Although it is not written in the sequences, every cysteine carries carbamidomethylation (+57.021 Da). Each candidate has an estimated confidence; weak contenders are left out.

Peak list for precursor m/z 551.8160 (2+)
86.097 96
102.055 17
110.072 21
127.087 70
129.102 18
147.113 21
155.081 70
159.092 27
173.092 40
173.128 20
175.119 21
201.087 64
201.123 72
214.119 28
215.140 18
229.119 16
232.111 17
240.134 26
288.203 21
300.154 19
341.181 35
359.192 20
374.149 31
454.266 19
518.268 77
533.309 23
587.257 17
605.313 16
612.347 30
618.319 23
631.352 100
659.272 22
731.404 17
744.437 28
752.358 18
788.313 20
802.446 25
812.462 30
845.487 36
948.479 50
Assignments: [(175.119, "y1 +R"), (518.268, "y5"), (631.352, "y6 +I"), (744.437, "y7 +I"), (845.487, "y8 +T"), (359.192, "b4"), (240.134, "b3-H2O"), (341.181, "b4-H2O"), (454.266, "b5-H2O"), (86.097, "Imm-L/I")]
Candidate: GTVTIIGTQGR - 99%
Calculated mass: 1101.6142 Da
Error: +2.9 ppm
Share of listed intensity explained: 34%
Cleavages seen: 5 of 10
Protein's organism: Psylliodes chrysocephalus
Precursor neutral mass: 1101.617 Da
Specificity: one end was not made by the enzyme

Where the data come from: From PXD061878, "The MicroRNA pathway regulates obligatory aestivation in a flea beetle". Source species: Psylliodes chrysocephalus. The sample: material: whole body, adult females (pool of 4). Protease: trypsin. Instrument and fragmentation method: Q Exactive, HCD.